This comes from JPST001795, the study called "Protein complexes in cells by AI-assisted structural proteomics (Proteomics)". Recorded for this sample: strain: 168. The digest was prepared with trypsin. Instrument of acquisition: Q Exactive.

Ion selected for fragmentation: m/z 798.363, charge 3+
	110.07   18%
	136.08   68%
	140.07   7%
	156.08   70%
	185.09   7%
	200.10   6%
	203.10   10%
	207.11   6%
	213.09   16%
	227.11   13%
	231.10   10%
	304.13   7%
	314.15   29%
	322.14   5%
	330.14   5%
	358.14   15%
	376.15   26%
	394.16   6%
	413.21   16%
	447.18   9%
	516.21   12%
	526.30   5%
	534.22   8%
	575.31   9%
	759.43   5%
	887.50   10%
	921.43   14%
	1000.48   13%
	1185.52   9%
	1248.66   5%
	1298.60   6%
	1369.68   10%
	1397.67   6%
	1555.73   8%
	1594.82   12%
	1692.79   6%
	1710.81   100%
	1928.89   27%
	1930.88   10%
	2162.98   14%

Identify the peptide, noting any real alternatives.
* ETYASMPEDERENAMLIVSAH, probability 99%

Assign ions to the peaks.
110.07: imm(H)
136.08: imm(Y)
156.08: y1
203.10: a2
207.11: y4^2
213.09: b2-H2O
227.11: y2
231.10: b2
304.13: int YAS-H2O
314.15: y3
322.14: int YAS
376.15: b3-H2O
394.16: b3
413.21: y4
447.18: b4-H2O
526.30: y5
534.22: b5-H2O
921.43: y16^2
1000.48: y18^2
1369.68: y12
1692.79: y15-H2O
1710.81: y15
1928.89: y17
2162.98: y19

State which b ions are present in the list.
b2 and b3.